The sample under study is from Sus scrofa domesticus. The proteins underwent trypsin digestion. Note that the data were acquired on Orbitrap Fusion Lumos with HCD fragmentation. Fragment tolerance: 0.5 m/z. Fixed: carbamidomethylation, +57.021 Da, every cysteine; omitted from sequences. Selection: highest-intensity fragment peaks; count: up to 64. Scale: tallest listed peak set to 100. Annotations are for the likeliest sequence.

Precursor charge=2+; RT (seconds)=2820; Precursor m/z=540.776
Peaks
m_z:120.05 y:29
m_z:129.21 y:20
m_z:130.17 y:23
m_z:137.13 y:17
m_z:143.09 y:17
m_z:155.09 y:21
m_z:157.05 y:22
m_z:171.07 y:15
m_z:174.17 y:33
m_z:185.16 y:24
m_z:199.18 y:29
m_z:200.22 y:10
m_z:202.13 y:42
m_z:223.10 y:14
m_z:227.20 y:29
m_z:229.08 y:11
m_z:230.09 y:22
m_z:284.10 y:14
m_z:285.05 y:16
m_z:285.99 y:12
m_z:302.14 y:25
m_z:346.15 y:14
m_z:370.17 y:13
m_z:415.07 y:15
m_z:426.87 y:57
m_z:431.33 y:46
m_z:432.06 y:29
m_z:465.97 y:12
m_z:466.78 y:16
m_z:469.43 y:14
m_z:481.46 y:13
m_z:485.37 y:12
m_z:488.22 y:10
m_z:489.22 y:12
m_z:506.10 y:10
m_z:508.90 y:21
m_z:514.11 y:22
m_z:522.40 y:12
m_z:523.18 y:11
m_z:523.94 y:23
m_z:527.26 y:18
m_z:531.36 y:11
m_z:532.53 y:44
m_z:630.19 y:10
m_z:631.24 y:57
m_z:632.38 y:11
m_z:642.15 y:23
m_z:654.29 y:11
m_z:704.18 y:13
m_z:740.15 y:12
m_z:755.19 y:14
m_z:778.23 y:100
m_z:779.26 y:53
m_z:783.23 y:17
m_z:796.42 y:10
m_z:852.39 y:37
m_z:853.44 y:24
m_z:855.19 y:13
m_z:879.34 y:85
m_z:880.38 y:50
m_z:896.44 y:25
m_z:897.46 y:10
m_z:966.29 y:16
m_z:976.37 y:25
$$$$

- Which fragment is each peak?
  y1+ = 155.09, y2+ = 302.14, y3+ = 415.07, y5+ = 631.24, y6+ = 778.23, y7+ = 879.34, y8+ = 966.29, b2+ = 202.13, y2-H2O+ = 284.10, y7-H2O++ = 431.33, b4-H2O+ = 432.06, a2+ = 174.17, b3-H2O+ or y2-NH3+ = 285.05, precursor-NH3++ = 532.53, immonium F = 120.05, y5+ isotope = 632.38, y7+ isotope = 880.38

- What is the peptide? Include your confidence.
  NSTFSELFK(+8) [0.98]

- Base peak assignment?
  What appears at m/z 778.23 is y6+, namely the last 6 residues (FSELFK), charge 1+.

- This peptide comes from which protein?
  Transketolase (TKT, A0A8D2BKD7), residues 456 to 464; it is shared, with other genes numbering 8.

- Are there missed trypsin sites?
  The peptide contains none.

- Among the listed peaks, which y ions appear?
  y1, y2, y3, y5, y6, y7 and y8.